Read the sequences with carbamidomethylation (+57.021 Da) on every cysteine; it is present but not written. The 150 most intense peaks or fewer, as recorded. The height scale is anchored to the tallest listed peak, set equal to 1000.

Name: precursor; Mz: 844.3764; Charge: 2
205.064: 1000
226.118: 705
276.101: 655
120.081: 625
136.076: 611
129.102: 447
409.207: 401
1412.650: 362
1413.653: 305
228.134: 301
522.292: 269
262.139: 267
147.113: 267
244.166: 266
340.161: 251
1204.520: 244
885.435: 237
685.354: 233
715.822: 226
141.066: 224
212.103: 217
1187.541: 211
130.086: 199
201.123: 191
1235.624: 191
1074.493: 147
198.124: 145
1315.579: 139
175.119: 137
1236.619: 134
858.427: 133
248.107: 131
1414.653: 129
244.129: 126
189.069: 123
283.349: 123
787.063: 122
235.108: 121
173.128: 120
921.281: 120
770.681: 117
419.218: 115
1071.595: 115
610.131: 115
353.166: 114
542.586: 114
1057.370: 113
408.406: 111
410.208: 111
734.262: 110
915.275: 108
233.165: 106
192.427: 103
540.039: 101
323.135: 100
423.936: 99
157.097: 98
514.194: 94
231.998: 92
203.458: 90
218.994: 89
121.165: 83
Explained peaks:
mz,ion
147.11,y(1)
262.14,y(2)
409.21,y(3)
522.29,y(4)
685.35,y(5)
885.44,y(7)
1187.54,y(10)
1412.65,y(12)
205.06,b(2)
276.10,b(3)
129.10,y(1)-18
130.09,y(1)-17
244.13,y(2)-18
141.07,b(2)-64
212.10,b(3)-64
248.11,a(3)
189.07,internal GM
198.12,internal PQ-28
226.12,internal PQ
340.16,internal PQN
120.08,imm F
136.08,imm Y
410.21,y(3) isotope
1413.65,y(12) isotope
1414.65,y(12) 2nd isotope
Match: M(ox)GAPQNGMAEYLFDK
Reliability: confident, 99%
Calculated mass: 1686.7382 Da; Mass error: +0.0 ppm; Explained intensity: 63%; Bonds covered: 9 of 14; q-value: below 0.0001; Source protein: Ferritin (LOC127351862, A0A8C4I394); Taxon: Dicentrarchus labrax; Measured neutral mass: 1686.738 Da; Order not shown by the fragments: M1-G2, P4-Q5, N6-M8, A9-E10

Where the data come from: Organism: Dicentrarchus labrax. Protein cleavage by trypsin. The data come from Q Exactive.